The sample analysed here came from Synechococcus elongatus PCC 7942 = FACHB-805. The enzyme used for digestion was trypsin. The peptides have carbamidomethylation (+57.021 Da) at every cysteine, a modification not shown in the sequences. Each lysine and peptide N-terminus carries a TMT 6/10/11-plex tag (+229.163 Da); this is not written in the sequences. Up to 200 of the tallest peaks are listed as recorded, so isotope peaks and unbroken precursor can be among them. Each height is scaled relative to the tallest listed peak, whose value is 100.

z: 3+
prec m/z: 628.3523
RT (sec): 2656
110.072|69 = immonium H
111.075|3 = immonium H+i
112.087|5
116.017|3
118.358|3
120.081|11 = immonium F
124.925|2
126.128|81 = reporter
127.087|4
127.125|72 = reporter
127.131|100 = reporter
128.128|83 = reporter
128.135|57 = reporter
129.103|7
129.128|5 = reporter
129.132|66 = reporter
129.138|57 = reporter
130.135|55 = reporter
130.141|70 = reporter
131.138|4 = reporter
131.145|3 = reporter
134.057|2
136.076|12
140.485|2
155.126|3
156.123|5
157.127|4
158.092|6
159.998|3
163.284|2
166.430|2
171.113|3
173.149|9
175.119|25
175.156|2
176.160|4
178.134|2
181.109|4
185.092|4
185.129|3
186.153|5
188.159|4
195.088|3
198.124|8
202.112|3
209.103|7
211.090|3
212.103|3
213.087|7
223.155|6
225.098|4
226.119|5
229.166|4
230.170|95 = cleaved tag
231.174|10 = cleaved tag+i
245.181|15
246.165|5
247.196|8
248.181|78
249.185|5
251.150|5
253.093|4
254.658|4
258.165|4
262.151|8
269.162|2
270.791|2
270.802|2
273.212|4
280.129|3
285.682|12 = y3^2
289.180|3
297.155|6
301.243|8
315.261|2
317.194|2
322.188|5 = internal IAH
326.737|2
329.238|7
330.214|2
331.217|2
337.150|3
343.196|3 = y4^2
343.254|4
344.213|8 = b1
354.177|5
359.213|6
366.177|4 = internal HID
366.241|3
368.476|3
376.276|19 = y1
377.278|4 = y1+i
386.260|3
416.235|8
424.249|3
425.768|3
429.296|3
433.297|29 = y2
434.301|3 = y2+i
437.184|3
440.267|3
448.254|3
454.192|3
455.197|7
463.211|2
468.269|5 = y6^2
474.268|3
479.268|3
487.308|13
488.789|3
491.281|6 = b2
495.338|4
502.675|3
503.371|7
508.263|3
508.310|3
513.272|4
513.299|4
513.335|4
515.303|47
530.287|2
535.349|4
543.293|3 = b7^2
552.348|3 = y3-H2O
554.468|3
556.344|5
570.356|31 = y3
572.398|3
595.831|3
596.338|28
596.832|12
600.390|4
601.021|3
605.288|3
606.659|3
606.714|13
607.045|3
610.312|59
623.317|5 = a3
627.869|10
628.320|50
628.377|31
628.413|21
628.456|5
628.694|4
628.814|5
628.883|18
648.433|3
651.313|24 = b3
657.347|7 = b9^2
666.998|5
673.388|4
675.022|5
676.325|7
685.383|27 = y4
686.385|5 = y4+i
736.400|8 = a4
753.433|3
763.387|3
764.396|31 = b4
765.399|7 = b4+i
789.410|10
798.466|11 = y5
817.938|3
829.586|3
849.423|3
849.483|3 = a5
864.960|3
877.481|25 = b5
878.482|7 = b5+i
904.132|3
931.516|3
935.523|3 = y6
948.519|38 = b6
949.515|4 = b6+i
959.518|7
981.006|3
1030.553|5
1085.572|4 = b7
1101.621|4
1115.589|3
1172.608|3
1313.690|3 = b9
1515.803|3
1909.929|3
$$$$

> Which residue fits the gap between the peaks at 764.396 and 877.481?
The spacing of 113.085 matches leucine or isoleucine (L/I), whose residue mass is 113.084.

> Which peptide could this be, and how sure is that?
{"NFCIIAHIDHGK": 0.99}

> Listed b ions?
b1, b2, b3, b4, b5, b6, b7 and b9.

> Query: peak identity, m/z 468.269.
The peak at m/z 468.269 is the ion y6^2, which here means the last 6 residues (HIDHGK), charge 2+.

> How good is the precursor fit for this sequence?
The error is +3.3 ppm, given a calculated m/z of 628.3502.

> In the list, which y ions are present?
y1, y2, y3, y4, y5 and y6.